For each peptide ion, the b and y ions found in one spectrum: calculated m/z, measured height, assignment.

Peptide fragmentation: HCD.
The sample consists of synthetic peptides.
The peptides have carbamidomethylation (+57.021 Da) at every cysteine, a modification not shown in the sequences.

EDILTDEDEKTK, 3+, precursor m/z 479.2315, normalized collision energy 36
147.113 : 28 (y1)
245.077 : 78 (b2)
248.160 : 37 (y2)
358.161 : 8 (b3)
376.255 : 38 (y3)
432.701 : 27 (y7++)
483.225 : 49 (y8++)
505.298 : 48 (y4)
539.767 : 17 (y9++)
620.325 : 75 (y5)
749.368 : 72 (y6)
864.395 : 100 (y7)
965.442 : 60 (y8)
1078.526 : 5 (y9)

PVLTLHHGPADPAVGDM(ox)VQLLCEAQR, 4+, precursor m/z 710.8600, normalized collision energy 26
175.119 : 9 (y1)
197.128 : 7 (b2)
303.178 : 10 (y2)
310.213 : 2 (b3)
332.148 : 10 (y5++)
374.215 : 15 (y3)
388.690 : 9 (y6++)
411.260 : 1 (b4)
445.232 : 4 (y7++)
503.257 : 19 (y4)
509.261 : 5 (y8++)
512.290 : 1 (b10++)
526.607 : 18 (b16+++)
569.804 : 30 (b11++)
575.619 : 40 (b17+++)
608.642 : 9 (b18+++)
618.330 : 4 (b12++)
632.313 : 1 (y10++)
651.328 : 16 (b19+++)
653.849 : 44 (b13++)
661.403 : 1 (b6)
663.288 : 92 (y5)
689.023 : 14 (b20+++)
703.383 : 42 (b14++)
731.894 : 8 (b15++)
776.372 : 92 (y6)
789.407 : 70 (b16++)
798.462 : 2 (b7)
851.916 : 4 (y15++)
862.925 : 100 (b17++)
889.440 : 68 (b25+++)
889.456 : 68 (y7)
912.459 : 36 (b18++)
976.488 : 49 (b19++)
1017.515 : 43 (y8)
1023.573 : 1 (b10)
1033.030 : 18 (b20++)
1089.572 : 5 (b21++)
1116.583 : 8 (y9)
1138.600 : 22 (b11)
1306.690 : 1 (b13)
1405.759 : 3 (b14)

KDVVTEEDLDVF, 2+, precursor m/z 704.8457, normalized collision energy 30
166.086 : 53 (y1)
244.129 : 9 (b2)
265.155 : 19 (y2)
343.198 : 11 (b3)
380.182 : 1 (y3)
442.266 : 31 (b4)
458.717 : 5 (b8++)
515.259 : 1 (b9++)
543.314 : 9 (b5)
572.772 : 6 (b10++)
622.306 : 1 (b11++)
672.356 : 12 (b6)
801.399 : 12 (b7)
916.426 : 34 (b8)
1029.510 : 11 (b9)
1144.537 : 100 (b10)
1243.605 : 10 (b11)

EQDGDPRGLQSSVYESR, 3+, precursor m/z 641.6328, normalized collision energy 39
175.119 : 17 (y1)
258.108 : 3 (b2)
262.151 : 39 (y2)
391.194 : 7 (y3)
554.257 : 24 (y4)
653.325 : 12 (y5)
689.857 : 100 (y12++)
740.357 : 10 (y6)
775.882 : 1 (y14++)
827.389 : 17 (y7)
833.395 : 2 (y15++)
955.448 : 5 (y8)
1068.532 : 2 (y9)
1125.553 : 9 (y10)

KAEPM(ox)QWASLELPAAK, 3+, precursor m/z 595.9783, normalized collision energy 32
147.113 : 5 (y1)
193.624 : 1 (y4++)
200.139 : 7 (b2)
218.150 : 12 (y2)
250.166 : 1 (y5++)
287.139 : 8 (b5++)
289.187 : 4 (y3)
314.687 : 1 (y6++)
329.182 : 29 (b3)
351.168 : 5 (b6++)
371.229 : 3 (y7++)
386.240 : 100 (y4)
414.745 : 1 (y8++)
426.235 : 5 (b4)
444.208 : 9 (b7++)
479.726 : 8 (b8++)
499.324 : 30 (y5)
523.242 : 3 (b9++)
543.303 : 1 (y10++)
573.270 : 17 (b5)
579.784 : 1 (b10++)
628.366 : 42 (y6)
644.306 : 1 (b11++)
701.329 : 43 (b6)
729.376 : 3 (y13++)
741.451 : 16 (y7)
749.374 : 1 (b13++)
828.483 : 57 (y8)
887.408 : 10 (b7)
899.520 : 24 (y9)
958.445 : 6 (b8)
1045.477 : 5 (b9)
1085.599 : 3 (y10)
1158.561 : 1 (b10)
1213.658 : 1 (y11)
1287.604 : 1 (b11)